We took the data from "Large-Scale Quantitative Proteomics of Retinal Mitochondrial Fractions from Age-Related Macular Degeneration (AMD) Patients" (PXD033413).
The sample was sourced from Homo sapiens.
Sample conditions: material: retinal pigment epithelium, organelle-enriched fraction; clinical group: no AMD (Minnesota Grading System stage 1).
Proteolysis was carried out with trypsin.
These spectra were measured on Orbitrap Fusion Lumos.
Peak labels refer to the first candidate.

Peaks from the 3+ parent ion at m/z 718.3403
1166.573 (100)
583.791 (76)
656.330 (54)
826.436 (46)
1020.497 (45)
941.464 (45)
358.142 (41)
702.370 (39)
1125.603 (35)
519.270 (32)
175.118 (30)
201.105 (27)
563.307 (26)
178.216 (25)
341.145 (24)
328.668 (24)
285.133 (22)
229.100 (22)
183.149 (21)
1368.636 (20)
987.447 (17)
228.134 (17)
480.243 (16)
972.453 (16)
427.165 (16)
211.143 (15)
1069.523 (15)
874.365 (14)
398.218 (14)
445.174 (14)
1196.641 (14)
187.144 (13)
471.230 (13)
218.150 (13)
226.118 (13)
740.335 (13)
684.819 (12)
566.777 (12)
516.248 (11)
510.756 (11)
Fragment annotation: y1+ (175.118); a2+ (183.149); int. PM-CO (201.105); b2+ (211.143); int. PQ (226.118); int. VQ (228.134); int. PM (229.100); y5++ (328.668); int. DPQ (341.145); int. PME (358.142); int. PMES (445.174); b4+ (471.230); y4+ (519.270); y10++ (583.791); y5+ (656.330); y12++ (684.819); y13-NH3++ (740.335); y7+ (826.436); y8+ (941.464); b9+ (987.447); y9+ (1069.523); y10+ (1166.573); y12+ (1368.636)
First choice: IPMESVQSDPQN[+0.9840]GIHC[+57.0215]IAR [0.99]
PTMs: deamidation on N12 and carbamidomethylation on C16 | Calculated mass: 2152.0041 Da | Mass error: -2.3 ppm | Cleavages seen: 10 of 18 | Protein match: Electrogenic sodium bicarbonate cotransporter 4 (SLC4A5, Q9BY07) | Protein's organism: Homo sapiens | Order not fixed by the main ion series: I1-P2, M3-E4, S5-Q7, S8-D9, G13-I14, C16-A18